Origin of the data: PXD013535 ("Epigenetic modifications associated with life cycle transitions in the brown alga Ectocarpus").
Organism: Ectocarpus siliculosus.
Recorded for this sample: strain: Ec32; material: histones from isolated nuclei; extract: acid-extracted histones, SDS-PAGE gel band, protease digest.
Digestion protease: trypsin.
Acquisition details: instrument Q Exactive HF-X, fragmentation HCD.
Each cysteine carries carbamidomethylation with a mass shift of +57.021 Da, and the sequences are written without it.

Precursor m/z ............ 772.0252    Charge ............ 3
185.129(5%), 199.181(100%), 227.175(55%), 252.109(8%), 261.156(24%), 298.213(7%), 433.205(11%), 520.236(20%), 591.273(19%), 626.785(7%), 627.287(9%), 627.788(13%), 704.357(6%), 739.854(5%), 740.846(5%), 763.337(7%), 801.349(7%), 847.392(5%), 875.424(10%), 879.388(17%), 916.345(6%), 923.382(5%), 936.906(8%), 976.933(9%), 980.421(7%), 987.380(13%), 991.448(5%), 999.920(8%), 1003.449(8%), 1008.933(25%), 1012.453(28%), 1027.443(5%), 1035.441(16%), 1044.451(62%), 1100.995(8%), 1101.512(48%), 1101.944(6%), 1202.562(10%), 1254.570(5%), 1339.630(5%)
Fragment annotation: y2 +NK 261.156, y4 +GD 433.205, y5 +S 520.236, y6 +A 591.273, y7 +I 704.357, y9 +GN 875.424, y11 +PE 1101.512, y12 +T 1202.562, y13 +H 1339.630, y15++ +M[Oxidation]D 801.349, y17++ +GV 879.388, y18++ +D 936.906, y19++ +S 980.421, y20++ +G 1008.933, y21++ +A 1044.451, y22++ +L 1100.995, b2 +IL 227.175, b3 +A 298.213, y5-NH3++ 252.109, y17-CH4SO++ 847.392, y20-CH4SO++ 976.933, y20-H2O++ 999.920, y21-CH4SO++ 1012.453, y21-H2O++ 1035.441, a2 199.181, LA internal 185.129
Top hit: ILAGSDGVM[Oxidation]DHTPEGNIASGDNK
Conf.: 99%
Modifications: oxidation on M9
Molecular formula: C94H152N28O38S
Theoretical neutral mass: 2313.0543 Da
Mass error: -0.2 ppm
Bond coverage: 16 of 22
From protein: Alpha-dioxygenase (DOX, D8LJL3)
Measured neutral mass: 2313.054 Da
Residues the ladder does not order: G7-V8, M9-D10, P13-E14, G15-N16, G20-D21, N22-K23